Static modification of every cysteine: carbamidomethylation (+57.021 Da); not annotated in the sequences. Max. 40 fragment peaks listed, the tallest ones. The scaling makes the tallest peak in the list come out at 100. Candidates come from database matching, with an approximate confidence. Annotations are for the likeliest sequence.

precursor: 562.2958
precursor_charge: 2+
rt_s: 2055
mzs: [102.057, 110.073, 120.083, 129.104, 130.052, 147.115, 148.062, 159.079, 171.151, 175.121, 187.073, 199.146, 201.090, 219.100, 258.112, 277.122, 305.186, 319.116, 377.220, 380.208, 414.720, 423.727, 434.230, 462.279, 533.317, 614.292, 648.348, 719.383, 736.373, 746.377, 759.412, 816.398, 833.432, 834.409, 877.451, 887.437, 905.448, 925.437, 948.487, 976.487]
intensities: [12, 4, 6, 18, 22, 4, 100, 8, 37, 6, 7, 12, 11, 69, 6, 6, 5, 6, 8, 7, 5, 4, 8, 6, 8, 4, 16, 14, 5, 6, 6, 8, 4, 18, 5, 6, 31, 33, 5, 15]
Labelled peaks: y1 = 147.115, y3 = 305.186, y4 = 434.230, y9 = 925.437, b2 = 199.146, y1-H2O = 129.104, a2 = 171.151, immonium E = 102.057, immonium F = 120.083
Proposed peptide: VVGSEFAETGK (very likely)
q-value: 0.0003

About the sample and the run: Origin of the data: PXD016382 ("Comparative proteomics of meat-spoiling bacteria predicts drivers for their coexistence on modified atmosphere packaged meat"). Conditions of this sample: material: bacterial cells; medium: meat simulation medium; time: exponential growth phase. The protease used was trypsin. Run on Q Exactive HF-X, fragmented with HCD.